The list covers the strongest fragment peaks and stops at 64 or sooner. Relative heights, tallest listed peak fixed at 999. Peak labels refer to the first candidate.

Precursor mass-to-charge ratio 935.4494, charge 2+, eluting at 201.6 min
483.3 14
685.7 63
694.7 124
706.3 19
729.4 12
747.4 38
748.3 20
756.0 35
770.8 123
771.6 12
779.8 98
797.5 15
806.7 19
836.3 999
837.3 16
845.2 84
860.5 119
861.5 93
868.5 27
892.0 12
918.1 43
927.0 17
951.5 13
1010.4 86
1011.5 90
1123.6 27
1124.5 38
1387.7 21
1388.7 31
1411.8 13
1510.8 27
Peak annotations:
y4	483.3
y9	1010.4
y10 +L	1123.6
b4	747.4
b5 +L	860.5
b10	1387.7
b4-H2O	729.4
b4 iso1	748.3
Putative peptide: (+229.16)-EC(+57.02)EVLPDDTVSTLY
Confidence in the match: 60%

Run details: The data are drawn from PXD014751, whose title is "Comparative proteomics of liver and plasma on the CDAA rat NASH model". The sample under study is from Rattus norvegicus. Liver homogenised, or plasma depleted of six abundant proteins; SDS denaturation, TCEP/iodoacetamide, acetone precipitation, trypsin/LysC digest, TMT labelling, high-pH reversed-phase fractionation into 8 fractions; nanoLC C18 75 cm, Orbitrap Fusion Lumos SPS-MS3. The sample: strain: Han Wistar (RjHan:WI); time: 12 weeks on diet; diet: CDAA and CSAA animals mixed in one TMT plex. The protein sample was treated with trypsin for digestion. Acquired on Orbitrap Fusion Lumos with CID. Low-resolution MS/MS; allow 0.5 m/z on fragment masses.